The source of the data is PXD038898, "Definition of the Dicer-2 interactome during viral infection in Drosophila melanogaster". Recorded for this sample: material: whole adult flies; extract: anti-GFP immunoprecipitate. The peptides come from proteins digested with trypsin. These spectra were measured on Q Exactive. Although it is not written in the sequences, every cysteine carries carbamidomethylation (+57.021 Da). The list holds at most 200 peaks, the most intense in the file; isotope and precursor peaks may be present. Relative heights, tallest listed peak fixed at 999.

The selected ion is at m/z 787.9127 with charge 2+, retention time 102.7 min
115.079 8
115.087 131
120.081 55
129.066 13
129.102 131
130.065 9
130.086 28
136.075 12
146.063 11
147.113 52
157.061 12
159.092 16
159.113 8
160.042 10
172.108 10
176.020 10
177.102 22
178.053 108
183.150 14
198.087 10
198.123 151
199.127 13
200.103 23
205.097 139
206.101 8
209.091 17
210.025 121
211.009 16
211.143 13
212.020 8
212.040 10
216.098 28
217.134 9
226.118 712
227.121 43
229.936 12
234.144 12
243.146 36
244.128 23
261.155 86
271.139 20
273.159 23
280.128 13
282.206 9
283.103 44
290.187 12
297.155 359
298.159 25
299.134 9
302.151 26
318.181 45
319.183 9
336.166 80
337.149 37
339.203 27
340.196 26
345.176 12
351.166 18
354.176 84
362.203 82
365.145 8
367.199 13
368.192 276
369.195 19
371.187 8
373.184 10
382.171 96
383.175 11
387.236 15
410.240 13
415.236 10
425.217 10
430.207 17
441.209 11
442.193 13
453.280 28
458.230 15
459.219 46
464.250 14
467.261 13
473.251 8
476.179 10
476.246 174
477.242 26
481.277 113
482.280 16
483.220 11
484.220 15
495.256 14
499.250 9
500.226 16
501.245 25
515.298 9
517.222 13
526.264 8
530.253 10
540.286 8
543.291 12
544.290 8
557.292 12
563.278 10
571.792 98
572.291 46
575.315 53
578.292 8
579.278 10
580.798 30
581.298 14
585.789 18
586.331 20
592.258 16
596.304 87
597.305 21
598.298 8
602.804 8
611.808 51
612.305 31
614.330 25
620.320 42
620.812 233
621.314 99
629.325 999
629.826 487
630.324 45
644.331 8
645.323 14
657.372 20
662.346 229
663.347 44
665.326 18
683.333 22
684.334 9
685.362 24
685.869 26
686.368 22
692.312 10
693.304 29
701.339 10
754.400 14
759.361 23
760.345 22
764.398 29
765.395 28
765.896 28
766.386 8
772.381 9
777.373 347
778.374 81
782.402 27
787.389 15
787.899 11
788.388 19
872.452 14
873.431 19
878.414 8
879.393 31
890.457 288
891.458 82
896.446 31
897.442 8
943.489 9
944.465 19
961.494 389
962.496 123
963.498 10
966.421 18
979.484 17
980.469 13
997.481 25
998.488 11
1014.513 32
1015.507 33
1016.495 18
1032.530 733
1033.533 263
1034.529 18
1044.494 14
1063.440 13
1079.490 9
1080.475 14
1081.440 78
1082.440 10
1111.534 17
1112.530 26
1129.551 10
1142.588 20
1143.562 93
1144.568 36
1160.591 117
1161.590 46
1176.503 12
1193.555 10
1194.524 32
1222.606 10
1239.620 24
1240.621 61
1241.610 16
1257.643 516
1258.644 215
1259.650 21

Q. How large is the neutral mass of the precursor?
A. 1573.811 Da, calculated as (m/z − 1.00728) × 2.

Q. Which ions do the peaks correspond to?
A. 147.113 = y1, 261.155 = y2, 362.203 = y3, 476.246 = y4, 575.315 = y5, 662.346 = y6, 777.373 = y7, 890.457 = y8, 961.494 = y9, 1032.530 = y10, 1160.591 = y11, 580.798 = y11++, 1257.643 = y12, 629.325 = y12++, 685.869 = y13++, 205.097 = b2, 318.181 = b3, 415.236 = b4, 543.291 = b5, 614.330 = b6, 685.362 = b7, 129.102 = y1-H2O, 130.086 = y1-NH3, 243.146 = y2-H2O, 244.128 = y2-NH3, 345.176 = y3-NH3, 458.230 = y4-H2O, 459.219 = y4-NH3, 644.331 = y6-H2O, 645.323 = y6-NH3, 759.361 = y7-H2O, 760.345 = y7-NH3, 872.452 = y8-H2O, 873.431 = y8-NH3, 943.489 = y9-H2O, 944.465 = y9-NH3, 1014.513 = y10-H2O, 1015.507 = y10-NH3, 1142.588 = y11-H2O, 1143.562 = y11-NH3, 571.792 = y11-H2O++, 1240.621 = y12-NH3, 620.320 = y12-H2O++, 620.812 = y12-NH3++, 526.264 = b5-NH3, 896.446 = b9-NH3, 177.102 = a2, 290.187 = a3, 387.236 = a4, 515.298 = a5, 586.331 = a6, 657.372 = a7, 172.108 = QA-CO internal, 183.150 = IP-CO internal, 198.087 = NT-H2O internal, 198.123 = PQ-CO internal, 200.103 = QA internal, 211.143 = IP internal, 216.098 = NT internal, 226.118 = PQ internal, 271.139 = QAA internal, 297.155 = PQA internal, 339.203 = IPQ internal, 368.192 = PQAA internal, 410.240 = IPQA internal, 481.277 = PQAAI internal, 596.304 = PQAAID internal, 120.081 = imm(F), 199.127 = PQ-CO internal M+1, 206.101 = b2 M+1, 227.121 = PQ internal M+1, 298.159 = PQA internal M+1, 319.183 = b3 M+1, 369.195 = PQAA internal M+1, 482.280 = PQAAI internal M+1, 544.290 = b5 M+1, 572.291 = y11-H2O++ M+1, 581.298 = y11++ M+1, 597.305 = PQAAID internal M+1, 621.314 = y12-NH3++ M+1, 629.826 = y12++ M+1, 630.324 = y12++ M+2, 663.347 = y6 M+1, 686.368 = y13++ M+1, 778.374 = y7 M+1, 891.458 = y8 M+1, 897.442 = b9-NH3 M+1, 962.496 = y9 M+1, 963.498 = y9 M+2, 1033.533 = y10 M+1, 1034.529 = y10 M+2, 1144.568 = y11-NH3 M+1, 1161.590 = y11 M+1, 1258.644 = y12 M+1, 1259.650 = y12 M+2

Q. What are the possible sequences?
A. FGIPQAAIDSVNTNK (prob. 0.99)

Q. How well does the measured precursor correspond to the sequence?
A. We calculate m/z 787.9123, so the error is +0.5 ppm.

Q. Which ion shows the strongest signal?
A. m/z 629.325, ion y12++, the last 12 residues (PQAAIDSVNTNK), charge 2+.

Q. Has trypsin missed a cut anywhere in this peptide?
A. No, none.